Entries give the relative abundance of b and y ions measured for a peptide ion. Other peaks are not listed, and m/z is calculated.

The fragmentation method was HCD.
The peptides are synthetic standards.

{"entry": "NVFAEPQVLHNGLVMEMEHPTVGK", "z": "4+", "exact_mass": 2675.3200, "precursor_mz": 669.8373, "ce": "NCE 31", "moz": [147.113, 204.134, 214.119, 251.155, 300.153, 303.203, 319.685, 361.187, 404.250, 432.224, 449.726, 501.303, 514.247, 560.273, 579.768, 629.302, 630.990, 638.362, 706.027, 714.355, 749.042, 767.405, 771.376, 772.721, 821.743, 839.906, 885.446, 889.948, 896.448, 898.445, 945.982, 1010.011, 1027.488, 1058.537, 1123.059, 1158.528, 1257.597, 1427.702, 1541.745, 1678.804], "ab": [19, 32, 100, 7, 3, 12, 5, 35, 9, 5, 9, 90, 9, 2, 18, 9, 2, 31, 64, 5, 4, 17, 8, 4, 8, 29, 3, 3, 16, 28, 13, 5, 28, 59, 5, 40, 16, 5, 6, 4], "assignment": ["y(1)", "y(2)", "b(2)", "y(5)^2", "y(8)^3", "y(3)", "y(6)^2", "b(3)", "y(4)", "b(4)", "y(8)^2", "y(5)", "y(9)^2", "y(15)^3", "y(10)^2", "y(11)^2", "y(17)^3", "y(6)", "y(19)^3", "y(13)^2", "y(20)^3", "y(7)", "y(14)^2", "y(21)^3", "y(22)^3", "y(15)^2", "b(8)", "b(16)^2", "y(16)^2", "y(8)", "y(17)^2", "y(18)^2", "y(9)", "y(19)^2", "y(20)^2", "y(10)", "y(11)", "y(13)", "y(14)", "y(15)"]}

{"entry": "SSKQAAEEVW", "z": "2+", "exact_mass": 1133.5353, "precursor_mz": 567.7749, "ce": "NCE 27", "moz": [175.071, 205.097, 303.166, 304.166, 351.674, 416.196, 431.225, 433.208, 465.730, 502.262, 562.251, 573.299, 702.342, 831.384, 832.384, 930.453, 960.479], "ab": [2, 100, 2, 23, 4, 25, 5, 2, 4, 9, 2, 11, 16, 63, 17, 70, 3], "assignment": ["b(2)", "y(1)", "b(3)", "y(2)", "b(7)^2", "b(8)^2", "b(4)", "y(3)", "b(9)^2", "b(5)", "y(4)", "b(6)", "b(7)", "b(8)", "y(7)", "b(9)", "y(8)"]}

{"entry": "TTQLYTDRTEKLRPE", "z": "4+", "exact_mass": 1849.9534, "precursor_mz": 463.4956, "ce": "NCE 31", "moz": [148.060, 203.103, 245.113, 321.700, 331.161, 343.533, 401.214, 415.558, 444.245, 469.912, 507.607, 514.298, 514.796, 550.293, 572.309, 583.976, 622.833, 642.393, 704.365, 760.907, 824.936], "ab": [9, 16, 6, 4, 4, 3, 7, 9, 4, 19, 16, 19, 19, 6, 22, 12, 91, 7, 100, 59, 3], "assignment": ["y(1)", "b(2)", "y(2)", "y(5)^2", "b(3)", "y(8)^3", "y(3)", "y(10)^3", "b(4)", "y(11)^3", "y(12)^3", "y(4)", "y(8)^2", "y(13)^3", "y(9)^2", "y(14)^3", "y(10)^2", "y(5)", "y(11)^2", "y(12)^2", "y(13)^2"]}